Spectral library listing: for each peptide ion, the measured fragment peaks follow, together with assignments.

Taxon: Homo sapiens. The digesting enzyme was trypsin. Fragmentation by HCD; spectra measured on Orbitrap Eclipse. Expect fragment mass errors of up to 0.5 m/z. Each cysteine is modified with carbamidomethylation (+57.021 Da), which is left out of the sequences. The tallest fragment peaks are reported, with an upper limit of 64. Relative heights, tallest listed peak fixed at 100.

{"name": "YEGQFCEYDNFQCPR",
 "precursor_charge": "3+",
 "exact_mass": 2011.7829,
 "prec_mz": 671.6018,
 "peaks": [[120.1, 34, "imm. F"], [129.2, 18], [136.1, 70, "imm. Y"], [169.1, 10], [175.2, 10, "y1"], [186.1, 23], [249.1, 13], [265.1, 11, "a2"], [272.0, 21, "y2"], [277.1, 9], [285.1, 14], [351.2, 28], [399.1, 11], [413.3, 9], [432.2, 38, "y3"], [433.2, 10, "y3 isotope"], [459.2, 10], [461.5, 28], [462.1, 18], [478.1, 11, "b4"], [527.2, 11], [560.3, 34, "y4"], [561.2, 15, "y4 isotope"], [564.3, 12], [604.2, 14], [625.3, 10, "b5"], [626.3, 9], [630.0, 10], [643.4, 10], [654.1, 13], [660.0, 10], [679.2, 11], [701.4, 100], [702.4, 12], [707.5, 16, "y5"], [708.4, 10, "y5 isotope"], [724.2, 24], [725.3, 9], [727.3, 19, "b11++"], [728.3, 13], [794.5, 9], [796.5, 10], [803.8, 10], [812.5, 9], [821.3, 28, "y6"], [822.3, 9, "y6 isotope"], [825.3, 24], [829.6, 12], [859.5, 15], [866.7, 9], [875.5, 14], [894.7, 14], [904.4, 11], [906.3, 9], [909.5, 21], [910.5, 10], [919.4, 12], [922.4, 36], [923.5, 33], [927.8, 14], [936.4, 28, "y7"], [974.4, 25], [1064.5, 9], [1073.5, 14]]}
ID confidence: near certain

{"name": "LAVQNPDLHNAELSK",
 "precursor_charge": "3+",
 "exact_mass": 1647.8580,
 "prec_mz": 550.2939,
 "peaks": [[110.0, 15, "imm. H"], [117.1, 14], [129.1, 20, "y1-H2O"], [130.1, 13], [136.1, 12], [143.0, 22], [147.2, 18, "y1"], [157.1, 66, "a2"], [171.1, 8], [175.1, 8], [185.1, 100, "b2"], [198.1, 8], [211.2, 12], [213.1, 8], [216.0, 9], [221.1, 8], [226.1, 14], [228.1, 43], [234.1, 22, "y2"], [243.1, 14], [284.2, 8, "b3"], [342.2, 19], [347.2, 10, "y3"], [413.0, 8], [439.7, 10], [456.3, 12, "y8++ or y12+++"], [501.3, 9], [511.5, 11], [533.1, 8], [539.3, 17], [557.9, 10], [562.4, 79, "y10++"], [602.1, 14], [610.4, 14], [611.2, 16], [619.4, 53, "y11++"], [620.3, 17], [646.2, 8], [661.3, 20, "y6"], [662.3, 12], [665.9, 13], [671.6, 10], [674.7, 88], [675.6, 22], [679.6, 9], [683.5, 28, "y12++"], [688.6, 11], [723.1, 9], [733.1, 53, "y13++"], [738.2, 10], [760.1, 15], [768.6, 40, "y14++"], [769.4, 17], [779.5, 8], [798.4, 35, "y7"], [799.4, 16, "y7 isotope"], [890.5, 9], [891.3, 8], [911.6, 25, "y8"], [1002.4, 8], [1123.6, 83, "y10"], [1124.6, 27, "y10 isotope"], [1125.6, 10], [1237.7, 21, "y11"]]}
ID confidence: near certain

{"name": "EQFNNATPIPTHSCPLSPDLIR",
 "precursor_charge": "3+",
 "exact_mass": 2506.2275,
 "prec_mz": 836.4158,
 "peaks": [[120.0, 34, "imm. F"], [147.0, 21], [183.1, 12], [199.0, 15], [211.4, 11], [216.2, 10], [240.1, 47, "b2-H2O"], [258.0, 23, "b2"], [259.1, 13], [262.2, 21], [359.2, 11], [387.1, 10, "b3-H2O"], [401.1, 10, "y3"], [405.0, 16, "b3"], [456.1, 10, "y8++"], [486.2, 12], [500.1, 12], [514.2, 12], [608.5, 12], [613.4, 44, "y5"], [629.2, 25], [637.6, 24], [642.7, 12], [646.3, 10], [681.7, 12], [686.3, 15, "b6-H2O"], [689.9, 10], [700.8, 11], [738.4, 24], [747.2, 100, "y13++"], [747.9, 60], [781.2, 16], [789.5, 24], [817.5, 13], [852.0, 23, "y15++"], [853.2, 17], [903.2, 27], [904.5, 24, "b16++"], [907.5, 19], [910.6, 24, "y8"], [936.4, 15], [938.1, 16, "y17++"], [947.4, 15], [987.4, 39, "b18-H2O++ or a9"], [995.3, 24, "y18++"], [1003.4, 10], [1052.4, 41, "y19++"], [1053.1, 12], [1054.7, 11], [1057.6, 16], [1058.6, 16], [1070.5, 14, "y9"], [1083.5, 10], [1109.5, 15], [1117.4, 14], [1125.7, 36, "y20++"], [1137.6, 9], [1157.6, 24, "y10"], [1302.9, 11], [1492.7, 14, "y13"], [1493.7, 15, "y13 isotope"], [1520.0, 17], [1571.9, 11], [1703.0, 15, "y15"]]}
ID confidence: near certain

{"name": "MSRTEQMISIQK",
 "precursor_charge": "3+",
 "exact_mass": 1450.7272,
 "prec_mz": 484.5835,
 "peaks": [[102.0, 17], [110.0, 7, "b2++"], [120.0, 13], [129.1, 60, "y1-H2O"], [130.0, 15], [133.1, 14], [136.1, 19], [147.1, 24, "y1"], [159.0, 7], [175.1, 21], [187.2, 8], [191.1, 21, "a2"], [199.2, 12], [200.2, 7], [219.1, 9, "b2"], [227.1, 20], [238.6, 7], [260.3, 17], [288.2, 38], [289.2, 10], [292.1, 10], [304.2, 13], [340.7, 28], [341.3, 13], [354.9, 41], [359.1, 7], [375.2, 52, "b3"], [376.2, 10, "b3 isotope"], [383.4, 8], [385.3, 13], [397.2, 8], [397.9, 7], [411.4, 15], [420.4, 11], [432.4, 10], [443.2, 12], [475.6, 15], [476.3, 100, "b4"], [477.2, 21, "b4 isotope"], [517.3, 29], [518.2, 8], [571.5, 21], [572.3, 27], [588.3, 26, "y5"], [589.3, 48, "b10++"], [590.3, 16], [599.4, 8], [604.4, 7], [700.4, 13], [708.3, 42], [709.4, 19], [718.4, 19], [719.4, 8], [734.4, 10], [748.4, 31], [749.4, 20], [767.4, 15], [793.5, 12], [821.5, 24], [822.6, 11], [839.5, 10], [840.5, 7], [863.5, 24], [864.4, 13]]}
ID confidence: near certain

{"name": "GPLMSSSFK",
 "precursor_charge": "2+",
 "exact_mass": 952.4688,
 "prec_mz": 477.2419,
 "peaks": [[84.1, 24], [86.1, 80, "imm. L/I"], [87.1, 6], [102.0, 11], [110.1, 6], [120.1, 10, "imm. F"], [127.0, 22, "a2"], [129.1, 34, "y1-H2O"], [130.1, 24], [133.1, 6], [136.1, 20], [140.9, 6], [143.1, 57], [147.1, 40, "y1"], [155.1, 30, "b2"], [159.0, 9], [171.0, 17], [175.1, 7], [197.1, 73], [198.1, 10], [215.2, 69], [216.1, 9], [218.1, 6], [225.2, 20], [226.1, 9], [243.1, 12], [251.2, 9], [268.1, 11, "b3"], [294.1, 8, "y2"], [300.1, 12], [310.2, 28], [311.3, 9], [346.9, 6], [367.2, 29], [368.3, 15], [383.2, 10], [401.3, 10], [404.0, 9], [411.2, 40], [412.3, 13], [448.9, 8, "y8++"], [468.1, 8], [487.1, 6], [504.3, 15], [505.5, 6], [522.3, 43], [523.2, 15], [540.3, 84], [541.3, 26], [542.2, 6], [545.2, 6], [546.3, 9], [555.3, 25, "y5"], [627.4, 9], [653.4, 11], [675.3, 7], [677.3, 6], [686.3, 40, "y6"], [687.4, 9, "y6 isotope"], [692.4, 7], [710.4, 100], [711.4, 46], [712.3, 13], [799.4, 17, "y7"]]}
ID confidence: near certain